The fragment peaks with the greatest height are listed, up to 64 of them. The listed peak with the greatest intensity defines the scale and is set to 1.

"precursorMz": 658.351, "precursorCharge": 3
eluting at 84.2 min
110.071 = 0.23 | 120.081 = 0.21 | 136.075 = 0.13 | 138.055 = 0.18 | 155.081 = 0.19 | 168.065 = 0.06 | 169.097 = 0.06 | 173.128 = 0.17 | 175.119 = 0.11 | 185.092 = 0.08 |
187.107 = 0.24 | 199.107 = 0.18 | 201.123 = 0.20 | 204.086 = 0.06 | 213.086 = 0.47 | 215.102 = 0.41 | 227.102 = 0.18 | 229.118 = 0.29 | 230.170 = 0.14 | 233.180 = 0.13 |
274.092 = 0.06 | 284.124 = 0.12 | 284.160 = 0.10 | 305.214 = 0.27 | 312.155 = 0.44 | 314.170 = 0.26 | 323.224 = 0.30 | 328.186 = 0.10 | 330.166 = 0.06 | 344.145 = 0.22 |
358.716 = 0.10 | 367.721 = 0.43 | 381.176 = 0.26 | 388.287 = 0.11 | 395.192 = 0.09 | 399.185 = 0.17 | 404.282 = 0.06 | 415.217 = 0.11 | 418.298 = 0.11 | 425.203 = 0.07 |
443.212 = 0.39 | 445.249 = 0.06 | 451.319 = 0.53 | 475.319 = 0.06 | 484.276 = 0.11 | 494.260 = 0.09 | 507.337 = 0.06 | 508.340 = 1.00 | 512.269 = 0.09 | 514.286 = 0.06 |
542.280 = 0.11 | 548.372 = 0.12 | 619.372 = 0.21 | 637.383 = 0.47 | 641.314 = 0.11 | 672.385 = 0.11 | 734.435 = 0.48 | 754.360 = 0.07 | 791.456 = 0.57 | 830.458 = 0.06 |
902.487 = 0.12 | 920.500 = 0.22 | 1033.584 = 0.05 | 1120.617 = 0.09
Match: VDVEVPDVSLEGPEGK(+304.21) - 99%
Formula: C80[13C]7H142N18[15N]2O31 | Cleavages seen: 13 of 15 | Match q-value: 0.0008 | Protein match: Neuroblast differentiation-associated protein AHNAK (AHNAK, Q09666)
Annotated peaks: 155.081 = internal GP, 173.128 = internal SL-CO, 185.092 = internal PD-CO, 187.107 = a2, 199.107 = internal PE-CO, 201.123 = internal SL, 213.086 = internal PD, 215.102 = b2, 227.102 = internal PE, 229.118 = internal VE, 284.124 = internal EGP, 305.214 = cleaved tag, 312.155 = internal VPD, 314.170 = b3, 328.186 = internal VEV, 330.166 = internal SLE, 344.145 = internal DVE, 358.716 = y4-H2O++, 367.721 = y4++, 399.185 = internal PDVS, 415.217 = a4, 425.203 = b4-H2O, 443.212 = b4, 451.319 = y1, 508.340 = y2, 512.269 = internal PDVSL, 514.286 = a5, 542.280 = b5, 619.372 = y3-H2O, 637.383 = y3, 641.314 = internal PDVSLE, 734.435 = y4, 754.360 = b7, 791.456 = y5, 902.487 = y6-H2O, 920.500 = y6, 1033.584 = y7, 1120.617 = y8

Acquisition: The biological material was derived from Homo sapiens. Digestion enzyme: trypsin. MS instrument: Orbitrap Exploris 480 | fragmentation: HCD.